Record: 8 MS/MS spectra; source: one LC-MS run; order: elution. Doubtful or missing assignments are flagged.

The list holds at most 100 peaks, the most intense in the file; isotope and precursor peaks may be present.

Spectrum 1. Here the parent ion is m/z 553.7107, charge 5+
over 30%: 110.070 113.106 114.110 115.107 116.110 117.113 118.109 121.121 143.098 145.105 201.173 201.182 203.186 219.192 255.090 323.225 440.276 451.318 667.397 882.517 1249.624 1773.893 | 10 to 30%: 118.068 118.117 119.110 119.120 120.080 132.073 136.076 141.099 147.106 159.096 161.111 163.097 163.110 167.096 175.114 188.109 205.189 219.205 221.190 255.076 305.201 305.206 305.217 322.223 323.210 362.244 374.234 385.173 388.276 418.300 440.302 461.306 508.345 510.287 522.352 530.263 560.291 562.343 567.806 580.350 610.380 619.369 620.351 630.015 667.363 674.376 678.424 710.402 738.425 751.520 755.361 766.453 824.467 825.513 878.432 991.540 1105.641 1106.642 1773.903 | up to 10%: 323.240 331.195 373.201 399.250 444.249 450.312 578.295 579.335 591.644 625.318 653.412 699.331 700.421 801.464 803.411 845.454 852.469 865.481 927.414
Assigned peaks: nothing assigned
Sequence: unidentified

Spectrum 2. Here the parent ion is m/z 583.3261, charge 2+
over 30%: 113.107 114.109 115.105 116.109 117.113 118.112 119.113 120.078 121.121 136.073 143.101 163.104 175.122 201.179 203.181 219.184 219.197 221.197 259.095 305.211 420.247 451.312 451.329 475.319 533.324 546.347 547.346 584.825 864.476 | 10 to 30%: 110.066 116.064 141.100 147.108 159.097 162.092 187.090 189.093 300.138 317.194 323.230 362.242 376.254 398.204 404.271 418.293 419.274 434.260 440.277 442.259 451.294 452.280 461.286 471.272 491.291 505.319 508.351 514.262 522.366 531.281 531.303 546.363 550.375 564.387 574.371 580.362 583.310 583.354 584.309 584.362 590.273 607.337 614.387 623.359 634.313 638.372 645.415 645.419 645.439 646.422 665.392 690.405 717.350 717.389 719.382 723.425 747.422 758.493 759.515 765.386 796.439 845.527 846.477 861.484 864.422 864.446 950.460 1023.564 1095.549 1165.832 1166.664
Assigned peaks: nothing assigned
Sequence: unassigned

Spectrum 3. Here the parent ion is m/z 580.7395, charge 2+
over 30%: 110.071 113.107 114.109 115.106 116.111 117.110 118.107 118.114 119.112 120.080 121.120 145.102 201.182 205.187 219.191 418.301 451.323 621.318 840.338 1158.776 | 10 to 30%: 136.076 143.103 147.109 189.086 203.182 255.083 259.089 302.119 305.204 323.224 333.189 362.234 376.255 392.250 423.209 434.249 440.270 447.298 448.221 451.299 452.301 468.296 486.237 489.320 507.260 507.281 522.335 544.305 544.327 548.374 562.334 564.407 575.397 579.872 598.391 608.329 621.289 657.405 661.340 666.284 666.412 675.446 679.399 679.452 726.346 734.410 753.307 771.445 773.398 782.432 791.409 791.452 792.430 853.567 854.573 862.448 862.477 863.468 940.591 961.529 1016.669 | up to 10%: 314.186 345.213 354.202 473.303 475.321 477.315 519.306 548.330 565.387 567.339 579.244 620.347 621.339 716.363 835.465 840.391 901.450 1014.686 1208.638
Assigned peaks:
m/z 113.107: tag reporter
m/z 114.109: tag reporter
m/z 115.106: tag reporter
m/z 116.111: tag reporter
m/z 117.110: tag reporter
m/z 118.107: tag reporter
m/z 118.114: tag reporter
m/z 119.112: tag reporter
m/z 121.120: tag reporter
m/z 333.189: y3
m/z 448.221: y4
m/z 666.284: y6
m/z 753.307: y7
m/z 840.338: y8
Sequence: [+42.0106]-MFSSSMDSAR (0.70)

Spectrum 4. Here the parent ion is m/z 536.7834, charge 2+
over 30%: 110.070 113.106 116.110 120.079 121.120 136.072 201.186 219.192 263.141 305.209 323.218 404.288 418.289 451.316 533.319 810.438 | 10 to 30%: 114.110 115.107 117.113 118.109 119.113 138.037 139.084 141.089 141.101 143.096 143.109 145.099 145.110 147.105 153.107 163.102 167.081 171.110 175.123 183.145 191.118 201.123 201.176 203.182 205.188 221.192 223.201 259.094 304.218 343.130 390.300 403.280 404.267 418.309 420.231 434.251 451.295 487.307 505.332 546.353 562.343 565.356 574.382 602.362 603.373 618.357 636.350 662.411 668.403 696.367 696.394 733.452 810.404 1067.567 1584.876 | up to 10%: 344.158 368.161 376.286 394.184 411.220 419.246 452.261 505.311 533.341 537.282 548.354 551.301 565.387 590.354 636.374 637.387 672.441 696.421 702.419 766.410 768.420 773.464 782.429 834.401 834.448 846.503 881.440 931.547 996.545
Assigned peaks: nothing assigned
Sequence: unknown

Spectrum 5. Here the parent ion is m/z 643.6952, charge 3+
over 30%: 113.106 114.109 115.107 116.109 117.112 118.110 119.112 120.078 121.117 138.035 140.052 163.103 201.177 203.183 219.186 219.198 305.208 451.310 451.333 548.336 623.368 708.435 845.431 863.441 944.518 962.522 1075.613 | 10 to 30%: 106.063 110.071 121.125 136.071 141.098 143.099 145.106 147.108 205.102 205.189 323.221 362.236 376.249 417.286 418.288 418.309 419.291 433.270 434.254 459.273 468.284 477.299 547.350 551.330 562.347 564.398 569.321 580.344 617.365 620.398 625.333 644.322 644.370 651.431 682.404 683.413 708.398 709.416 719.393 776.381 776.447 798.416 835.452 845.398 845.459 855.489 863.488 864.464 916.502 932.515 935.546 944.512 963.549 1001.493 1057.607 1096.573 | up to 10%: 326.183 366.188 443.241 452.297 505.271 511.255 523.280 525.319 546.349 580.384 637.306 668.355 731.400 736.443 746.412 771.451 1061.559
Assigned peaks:
m/z 113.106: tag reporter
m/z 114.109: tag reporter
m/z 115.107: tag reporter
m/z 116.109: tag reporter
m/z 117.112: tag reporter
m/z 118.110: tag reporter
m/z 119.112: tag reporter
m/z 121.117: tag reporter
m/z 305.208: intact tag
m/z 451.310: y1
m/z 468.284: b1
m/z 548.336: y2-H2O
m/z 569.321: b2
m/z 623.368: y3
m/z 682.404: b3
m/z 731.400: y11++
m/z 736.443: y4
m/z 963.549: b6-H2O
m/z 1096.573: b7
Sequence: [+304.2054]-YTLIEGDPLGDK[+304.2054] (0.55)

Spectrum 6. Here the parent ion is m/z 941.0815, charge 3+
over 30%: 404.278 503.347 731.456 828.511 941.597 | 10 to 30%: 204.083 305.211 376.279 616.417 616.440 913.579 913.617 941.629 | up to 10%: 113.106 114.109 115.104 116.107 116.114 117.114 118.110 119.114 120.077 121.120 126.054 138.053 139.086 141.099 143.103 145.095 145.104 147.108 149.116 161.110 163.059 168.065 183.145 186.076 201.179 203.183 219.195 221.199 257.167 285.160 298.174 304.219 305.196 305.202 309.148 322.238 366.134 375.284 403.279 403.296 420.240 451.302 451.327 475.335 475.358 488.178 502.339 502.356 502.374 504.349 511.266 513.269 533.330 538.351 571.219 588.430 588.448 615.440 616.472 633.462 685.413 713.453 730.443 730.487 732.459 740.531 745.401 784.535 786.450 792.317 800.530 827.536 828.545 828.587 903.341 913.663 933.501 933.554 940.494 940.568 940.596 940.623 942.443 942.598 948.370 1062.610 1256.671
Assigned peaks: nothing assigned
Sequence: not identified

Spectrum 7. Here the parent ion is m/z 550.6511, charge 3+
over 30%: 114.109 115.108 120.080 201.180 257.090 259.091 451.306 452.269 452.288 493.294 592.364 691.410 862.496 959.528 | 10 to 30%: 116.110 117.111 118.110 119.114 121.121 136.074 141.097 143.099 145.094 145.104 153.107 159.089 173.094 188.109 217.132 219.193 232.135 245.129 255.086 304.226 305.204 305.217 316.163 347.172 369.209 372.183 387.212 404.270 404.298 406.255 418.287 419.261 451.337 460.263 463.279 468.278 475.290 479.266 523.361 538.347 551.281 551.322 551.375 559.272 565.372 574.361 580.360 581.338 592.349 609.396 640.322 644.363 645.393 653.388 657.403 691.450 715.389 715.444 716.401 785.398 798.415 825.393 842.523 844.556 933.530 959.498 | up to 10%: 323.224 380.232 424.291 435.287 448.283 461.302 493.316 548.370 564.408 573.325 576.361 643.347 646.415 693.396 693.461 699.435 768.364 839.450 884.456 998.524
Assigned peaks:
m/z 114.109: tag reporter
m/z 115.108: tag reporter
m/z 116.110: tag reporter
m/z 117.111: tag reporter
m/z 118.110: tag reporter
m/z 119.114: tag reporter
m/z 121.121: tag reporter
m/z 232.135: y2
m/z 347.172: y3
m/z 406.255: b1
m/z 475.290: b2-H2O
m/z 493.294: b2
m/z 573.325: y5
m/z 574.361: b3-H2O
m/z 592.364: b3
m/z 644.363: y6
m/z 959.528: y9
Sequence: [+304.2054]-TSVVPFAAIIDGR (0.55)

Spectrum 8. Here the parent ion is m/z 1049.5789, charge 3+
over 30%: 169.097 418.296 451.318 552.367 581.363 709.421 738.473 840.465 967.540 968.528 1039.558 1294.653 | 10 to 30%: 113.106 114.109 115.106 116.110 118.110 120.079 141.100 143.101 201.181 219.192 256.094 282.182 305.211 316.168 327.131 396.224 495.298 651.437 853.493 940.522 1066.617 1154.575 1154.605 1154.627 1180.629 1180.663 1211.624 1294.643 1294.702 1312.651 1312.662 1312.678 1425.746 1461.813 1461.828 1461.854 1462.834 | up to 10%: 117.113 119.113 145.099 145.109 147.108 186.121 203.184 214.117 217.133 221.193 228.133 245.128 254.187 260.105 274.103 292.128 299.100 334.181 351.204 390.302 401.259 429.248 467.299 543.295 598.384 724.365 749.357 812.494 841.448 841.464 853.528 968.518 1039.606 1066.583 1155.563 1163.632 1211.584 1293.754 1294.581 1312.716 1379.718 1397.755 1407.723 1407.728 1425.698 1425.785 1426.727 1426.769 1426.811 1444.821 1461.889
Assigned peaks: nothing assigned
Sequence: no peptide assigned

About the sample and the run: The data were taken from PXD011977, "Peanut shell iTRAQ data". Source organism: Arachis hypogaea. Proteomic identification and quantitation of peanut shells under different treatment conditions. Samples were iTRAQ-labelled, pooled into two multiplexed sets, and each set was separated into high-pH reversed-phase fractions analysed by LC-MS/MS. Conditions of this sample: run type: fraction series; material: shell; extract: high-pH reversed-phase peptide fraction; itraq channels: mixed treatment conditions. The proteins were cleaved with trypsin. These spectra were measured on TripleTOF 5600.